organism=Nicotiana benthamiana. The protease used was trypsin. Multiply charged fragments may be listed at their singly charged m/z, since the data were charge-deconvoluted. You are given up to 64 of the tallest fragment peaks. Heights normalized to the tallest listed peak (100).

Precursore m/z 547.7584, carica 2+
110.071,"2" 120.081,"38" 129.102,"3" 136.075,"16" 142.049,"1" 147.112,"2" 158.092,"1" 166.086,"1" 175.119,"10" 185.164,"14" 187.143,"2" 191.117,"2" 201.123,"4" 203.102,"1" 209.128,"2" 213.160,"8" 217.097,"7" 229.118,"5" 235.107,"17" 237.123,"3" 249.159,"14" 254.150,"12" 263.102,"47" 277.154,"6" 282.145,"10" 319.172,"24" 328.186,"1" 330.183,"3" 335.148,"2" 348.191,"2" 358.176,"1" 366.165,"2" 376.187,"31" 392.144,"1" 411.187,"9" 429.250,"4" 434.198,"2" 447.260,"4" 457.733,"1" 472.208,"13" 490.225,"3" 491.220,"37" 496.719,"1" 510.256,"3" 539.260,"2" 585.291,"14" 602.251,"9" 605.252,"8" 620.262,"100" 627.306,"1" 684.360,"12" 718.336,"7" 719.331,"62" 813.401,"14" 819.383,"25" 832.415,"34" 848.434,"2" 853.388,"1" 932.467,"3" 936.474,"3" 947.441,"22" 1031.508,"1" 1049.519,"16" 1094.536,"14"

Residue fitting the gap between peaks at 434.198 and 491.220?
Gap 57.022: glycine (G), residue mass 57.021.

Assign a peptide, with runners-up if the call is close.
FDLVEGDGSR, confident, 99%

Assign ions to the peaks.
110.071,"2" [n/a] 120.081,"38" [immonium F] 129.102,"3" [n/a] 136.075,"16" [n/a] 142.049,"1" [n/a] 147.112,"2" [n/a] 158.092,"1" [y1-NH3+] 166.086,"1" [n/a] 175.119,"10" [y1+] 185.164,"14" [int(LV-CO)] 187.143,"2" [n/a] 191.117,"2" [n/a] 201.123,"4" [int(DL-CO)] 203.102,"1" [n/a] 209.128,"2" [n/a] 213.160,"8" [int(LV)] 217.097,"7" [n/a] 229.118,"5" [int(DL)] 235.107,"17" [a2+] 237.123,"3" [n/a] 249.159,"14" [n/a] 254.150,"12" [n/a] 263.102,"47" [b2+] 277.154,"6" [n/a] 282.145,"10" [n/a] 319.172,"24" [y3+] 328.186,"1" [int(DLV)] 330.183,"3" [n/a] 335.148,"2" [n/a] 348.191,"2" [a3+] 358.176,"1" [b3-H2O+] 366.165,"2" [n/a] 376.187,"31" [b3+] 392.144,"1" [n/a] 411.187,"9" [n/a] 429.250,"4" [n/a] 434.198,"2" [y4+] 447.260,"4" [n/a] 457.733,"1" [n/a] 472.208,"13" [n/a] 490.225,"3" [n/a] 491.220,"37" [y5+] 496.719,"1" [n/a] 510.256,"3" [n/a] 539.260,"2" [n/a] 585.291,"14" [n/a] 602.251,"9" [y6-H2O+] 605.252,"8" [n/a] 620.262,"100" [y6+] 627.306,"1" [n/a] 684.360,"12" [n/a] 718.336,"7" [n/a] 719.331,"62" [y7+] 813.401,"14" [n/a] 819.383,"25" [n/a] 832.415,"34" [y8+] 848.434,"2" [n/a] 853.388,"1" [n/a] 932.467,"3" [n/a] 936.474,"3" [n/a] 947.441,"22" [y9+] 1031.508,"1" [n/a] 1049.519,"16" [n/a] 1094.536,"14" [n/a]

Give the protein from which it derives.
RNA helicase (LOC104217693, A0A1U7VMW2, Nicotiana sylvestris), residues 879 to 888; it is shared, with other genes numbering 2.

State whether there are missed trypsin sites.
Missed cleavages: none.

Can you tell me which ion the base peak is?
The ion observed at m/z 620.262 is y6+. It represents the last 6 residues (EGDGSR), charge 1+.

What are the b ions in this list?
b2 and b3.